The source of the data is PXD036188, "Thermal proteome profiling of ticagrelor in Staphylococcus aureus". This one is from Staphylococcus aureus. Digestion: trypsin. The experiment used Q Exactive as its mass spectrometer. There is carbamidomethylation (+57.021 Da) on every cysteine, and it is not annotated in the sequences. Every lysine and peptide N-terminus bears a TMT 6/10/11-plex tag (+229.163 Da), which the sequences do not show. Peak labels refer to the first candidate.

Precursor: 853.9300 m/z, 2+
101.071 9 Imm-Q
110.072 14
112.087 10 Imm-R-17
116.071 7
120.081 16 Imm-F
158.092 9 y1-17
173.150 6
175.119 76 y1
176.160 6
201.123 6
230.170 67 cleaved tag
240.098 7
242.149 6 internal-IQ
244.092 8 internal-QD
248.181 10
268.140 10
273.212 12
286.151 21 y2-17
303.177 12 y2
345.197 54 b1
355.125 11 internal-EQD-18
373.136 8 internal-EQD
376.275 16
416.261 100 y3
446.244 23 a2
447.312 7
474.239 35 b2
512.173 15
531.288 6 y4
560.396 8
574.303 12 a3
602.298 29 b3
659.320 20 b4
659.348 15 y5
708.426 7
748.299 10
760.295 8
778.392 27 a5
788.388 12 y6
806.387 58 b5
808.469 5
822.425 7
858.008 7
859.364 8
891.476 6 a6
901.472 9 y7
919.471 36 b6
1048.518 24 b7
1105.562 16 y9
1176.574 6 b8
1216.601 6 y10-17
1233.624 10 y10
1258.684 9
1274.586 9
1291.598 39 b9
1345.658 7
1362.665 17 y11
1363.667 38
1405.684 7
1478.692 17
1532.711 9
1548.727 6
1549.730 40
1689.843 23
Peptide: DEQGFIEQDIQR
Certainty: confident, 99%
Competing matches: -
PTMs: only the fixed ones
Monoisotopic mass: 1705.8474 Da
Precursor mass error: -1.2 ppm
Matched intensity: 70%
Backbone bonds with an ion: 11 of 11
Taxon: Staphylococcus aureus
Neutral mass: 1705.845 Da